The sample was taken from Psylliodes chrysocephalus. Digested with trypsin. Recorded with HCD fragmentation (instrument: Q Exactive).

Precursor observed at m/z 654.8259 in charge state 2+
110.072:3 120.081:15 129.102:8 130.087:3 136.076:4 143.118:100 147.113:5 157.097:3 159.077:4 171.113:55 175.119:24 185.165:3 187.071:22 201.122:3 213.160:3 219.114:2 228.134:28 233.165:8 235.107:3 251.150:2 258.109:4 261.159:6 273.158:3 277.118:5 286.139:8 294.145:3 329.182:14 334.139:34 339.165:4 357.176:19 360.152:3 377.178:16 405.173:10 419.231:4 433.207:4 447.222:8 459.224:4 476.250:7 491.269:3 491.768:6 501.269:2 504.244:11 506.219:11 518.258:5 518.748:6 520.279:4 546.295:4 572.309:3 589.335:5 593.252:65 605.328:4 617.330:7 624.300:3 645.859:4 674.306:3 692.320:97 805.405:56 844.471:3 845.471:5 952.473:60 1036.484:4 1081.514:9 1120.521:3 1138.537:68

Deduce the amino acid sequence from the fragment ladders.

For the precursor at m/z 654.8259 in charge state 2+, the neutral mass is 1307.637 Da.

y ladder, read from the C-terminal end, beginning with water plus a proton (19.018):
y1 175.119: +156.101 = R
y3 377.178: +202.059 = a mass that would fit A + M, or D + S
y4 506.219: +129.041 = E
y5 593.252: +87.033 = S
y6 692.320: +99.068 = V
y7 805.405: +113.085 = L/I
y8 952.473: +147.068 = F
y9 1081.514: +129.041 = E
y10 1138.537: +57.023 = G
Step from the last y ion to MH+: 170.11 = a mass that would fit A + V, or G + L/I

With a proton (1.007) as the starting point, the b ladder from the N-terminus reads:
b2 171.113: +170.106 = a mass that would fit A + V, or G + L/I
b3 228.134: +57.021 = G
b4 357.176: +129.042 = E
b5 504.244: +147.068 = F
b6 617.330: +113.086 = L/I

Partial sequence: (170.106 Da)GEFLVSE(202.059 Da)R. L = Leu or Ile.

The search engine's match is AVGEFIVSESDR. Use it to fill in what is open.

170.106 Da is AV, whose residues add up to 170.106.
202.059 Da is SD, whose residues add up to 202.059.
The peptide's calculated mass is 1307.636 Da.

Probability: 0.99
Ion assignments:
  120.081 imm. F
  129.102 internal VG-CO
  143.118 a2
  157.097 internal VG
  159.077 internal GE-CO
  171.113 b2
  175.119 y1
  185.165 internal IV-CO
  187.071 internal GE
  213.160 internal IV
  228.134 b3
  233.165 internal FI-CO
  261.159 internal FI
  277.118 internal EF
  286.139 internal VGE
  329.182 a4
  334.139 internal GEF
  339.165 b4-H2O
  357.176 b4
  360.152 y3-NH3
  377.178 y3
  433.207 internal VGEF
  447.222 internal GEFI
  476.250 a5
  504.244 b5
  506.219 y4
  589.335 a6
  593.252 y5
  617.330 b6
  674.306 y6-H2O
  692.320 y6
  805.405 y7
  952.473 y8
  1081.514 y9
  1120.521 y10-H2O
  1138.537 y10